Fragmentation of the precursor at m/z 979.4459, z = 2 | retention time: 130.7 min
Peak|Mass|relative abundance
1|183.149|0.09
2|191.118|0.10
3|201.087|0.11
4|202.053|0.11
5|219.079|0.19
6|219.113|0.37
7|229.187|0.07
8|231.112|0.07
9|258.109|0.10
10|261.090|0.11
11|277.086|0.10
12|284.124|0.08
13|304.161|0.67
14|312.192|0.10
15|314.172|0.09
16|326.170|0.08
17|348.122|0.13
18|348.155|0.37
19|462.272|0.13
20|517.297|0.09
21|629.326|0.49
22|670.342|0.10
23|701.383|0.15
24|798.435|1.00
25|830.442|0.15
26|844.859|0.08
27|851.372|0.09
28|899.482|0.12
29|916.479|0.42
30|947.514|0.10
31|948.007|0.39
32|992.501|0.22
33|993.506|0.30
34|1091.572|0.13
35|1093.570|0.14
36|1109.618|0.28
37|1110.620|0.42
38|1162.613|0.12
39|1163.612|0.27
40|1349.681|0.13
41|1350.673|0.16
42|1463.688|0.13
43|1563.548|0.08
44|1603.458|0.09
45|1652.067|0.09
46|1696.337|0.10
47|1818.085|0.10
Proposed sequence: AM[+15.9949]EFDGEAVYSLPIDER
Confidence in the match: 0.99
Close rivals: none found
PTMs: oxidation on M2
Matched intensity: 26%
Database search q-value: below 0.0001
Protein: 3-isopropylmalate dehydratase, large subunit, putative (CT0614, Q8KER8)
Position in protein: 200-216
Protein's organism: Chlorobaculum tepidum
Observed mass: 1956.877 Da
Assignments: 304.161 y2, 629.326 y5, 992.501 y8, 1091.572 y9, 1162.613 y10, 1463.688 y13, 219.079 b2, 348.122 b3, 284.124 b3-CH4SO, 258.109 internal GEA, 326.170 internal PID
Probably mixed in: FAEIMEQPLTPPSGIAEK, charge 2, m/z 979.50; its peaks: 219.113 b2, 348.155 b3, 517.297 y5, 701.383 y7, 798.435 y8, 899.482 y9, 1109.618 y11

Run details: Species: Chlorobaculum tepidum TLS. Sample details: material: whole cell lysate; time: 20 hours post incubation. The protein sample was treated with trypsin for digestion. Fragmentation = HCD.